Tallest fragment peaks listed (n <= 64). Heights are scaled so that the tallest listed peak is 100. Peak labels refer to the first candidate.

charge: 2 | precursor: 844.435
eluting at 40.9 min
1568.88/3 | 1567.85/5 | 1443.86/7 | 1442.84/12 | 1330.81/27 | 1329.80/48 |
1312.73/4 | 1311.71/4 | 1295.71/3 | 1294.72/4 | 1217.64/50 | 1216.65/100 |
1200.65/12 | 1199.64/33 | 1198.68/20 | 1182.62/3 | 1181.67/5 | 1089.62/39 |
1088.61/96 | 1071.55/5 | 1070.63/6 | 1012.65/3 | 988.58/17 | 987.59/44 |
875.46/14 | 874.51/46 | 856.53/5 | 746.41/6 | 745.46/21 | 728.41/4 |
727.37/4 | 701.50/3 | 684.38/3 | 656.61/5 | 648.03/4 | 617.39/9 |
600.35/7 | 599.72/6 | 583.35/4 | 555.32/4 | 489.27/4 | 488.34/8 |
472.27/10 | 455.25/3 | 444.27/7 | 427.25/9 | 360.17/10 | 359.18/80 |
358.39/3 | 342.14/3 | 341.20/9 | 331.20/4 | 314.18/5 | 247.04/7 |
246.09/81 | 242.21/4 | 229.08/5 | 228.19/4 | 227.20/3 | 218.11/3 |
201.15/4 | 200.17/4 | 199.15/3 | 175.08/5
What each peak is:
ion	m/z
y1	175.08
y4	488.34
y5	617.39
y6	745.46
y7	874.51
y8	987.59
y9	1088.61
y10	1216.65
y11	1329.80
y12	1442.84
b3	359.18
b4	472.27
b6	701.50
b10	1200.65
y6-18	727.37
y7-18	856.53
y9-18	1070.63
y10-18	1198.68
y10-17	1199.64
b2-17	229.08
b3-18	341.20
b4-17	455.25
b5-17	583.35
b6-17	684.38
a2	218.11
a3	331.20
a4	444.27
b2 or y2	246.09
b3 M+1	360.17
y6 M+1	746.41
y7 M+1	875.46
y8 M+1	988.58
y9 M+1	1089.62
y10 M+1	1217.64
y11 M+1	1330.81
y12 M+1	1443.86
Match: MNLLQTLEQEEIAR
Confidence: 98%
Other candidates: none in contention
Chemical formula: C71H122N20O25S | Monoisotopic mass: 1686.8611 Da | Intensity explained: 87% | Backbone bonds with an ion: 10 of 13 | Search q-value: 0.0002 | Observed mass: 1686.855 Da | Order taken from the database: M1-N2, E11-A13

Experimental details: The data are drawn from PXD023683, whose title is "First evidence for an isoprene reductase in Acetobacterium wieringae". Conditions of this sample: organism: enrichment culture (Acetobacterium wieringae and Comamonas sp.); material: cells; medium: H2/bicarbonate minimal medium; treatment: no isoprene; time: 10 days. Protease used: trypsin. The instrument was Orbitrap Fusion Lumos, and the fragmentation method was HCD. Fragment masses are of low resolution, good to about 0.5 m/z.